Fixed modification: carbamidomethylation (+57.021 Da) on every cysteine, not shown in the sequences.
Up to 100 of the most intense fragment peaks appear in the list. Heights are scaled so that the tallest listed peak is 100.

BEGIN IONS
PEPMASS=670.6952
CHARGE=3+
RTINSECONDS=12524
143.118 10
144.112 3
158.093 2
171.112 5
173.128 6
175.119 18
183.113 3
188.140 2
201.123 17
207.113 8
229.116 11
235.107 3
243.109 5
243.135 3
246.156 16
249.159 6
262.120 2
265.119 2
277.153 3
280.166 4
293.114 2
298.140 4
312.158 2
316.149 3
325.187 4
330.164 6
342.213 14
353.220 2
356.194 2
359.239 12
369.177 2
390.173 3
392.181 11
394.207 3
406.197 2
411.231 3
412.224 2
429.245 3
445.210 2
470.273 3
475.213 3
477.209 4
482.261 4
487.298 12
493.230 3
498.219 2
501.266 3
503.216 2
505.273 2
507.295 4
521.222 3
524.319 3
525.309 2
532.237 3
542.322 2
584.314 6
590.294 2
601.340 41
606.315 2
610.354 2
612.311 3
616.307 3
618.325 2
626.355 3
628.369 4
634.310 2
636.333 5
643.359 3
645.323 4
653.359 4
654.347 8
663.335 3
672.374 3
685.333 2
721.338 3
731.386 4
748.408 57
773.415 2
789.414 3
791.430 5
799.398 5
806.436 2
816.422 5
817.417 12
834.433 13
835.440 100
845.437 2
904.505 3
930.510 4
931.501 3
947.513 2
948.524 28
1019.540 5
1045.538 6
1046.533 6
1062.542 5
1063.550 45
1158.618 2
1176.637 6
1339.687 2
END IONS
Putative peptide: [Carbamyl]-GLKSLEYLDLSFNQIAR
Confidence: 85%
Other possibilities: GLK[Carbamyl]SLEYLDLSFNQIAR (prob. 10%)
PTMs: carbamylation on the N-terminus
Theoretical neutral mass: 2009.0582 Da
Precursor error: +2.8 ppm
Intensity explained: 78%
Protein: Lumican (LUM, P51884)
Location: 182-198
Organism: Homo sapiens
Order taken from the database: G1-K3, L5-E6
Interpreted peaks, assuming the first: {"158.09": "y_1-NH3", "173.13": "SL-CO internal", "175.12": "y_1", "183.11": "SL-H2O internal", "201.12": "SL internal", "207.11": "SF-CO internal", "229.12": "LD internal", "235.11": "SF internal", "243.11": "NQ internal", "243.14": "LE internal", "246.16": "y_2", "249.16": "YL-CO internal", "262.12": "FN internal", "265.12": "EY-CO internal", "277.15": "YL internal", "293.11": "EY internal", "298.14": "DLS-H2O internal", "316.15": "DLS internal", "325.19": "b_3-NH3", "330.16": "SLE internal", "342.21": "b_3", "356.19": "NQI internal", "359.24": "y_3", "390.17": "FNQ internal", "392.18": "YLD internal", "406.20": "LEY internal", "411.23": "b_4-H2O", "429.25": "b_4", "470.27": "y_4-NH3", "477.21": "SFNQ internal", "487.30": "y_4", "493.23": "SLEY internal", "521.22": "EYLD internal", "524.32": "b_5-H2O", "584.31": "y_5-NH3", "601.34": "y_5", "653.36": "b_6-H2O", "654.35": "b_6-NH3", "731.39": "y_6-NH3", "748.41": "y_6", "806.44": "a_7", "816.42": "b_7-H2O", "834.43": "b_7", "835.44": "y_7", "931.50": "y_8-NH3", "947.51": "b_8", "948.52": "y_8", "1046.53": "y_9-NH3", "1062.54": "b_9", "1063.55": "y_9", "1176.64": "y_10", "1339.69": "y_11"}

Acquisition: Origin (species): Homo sapiens. The sample: material: saphenous vein tissue; clinical group: normal saphenous vein; extract: 4 M guanidine hydrochloride extract. Enzyme used for proteolysis: trypsin. Dissociation method: HCD.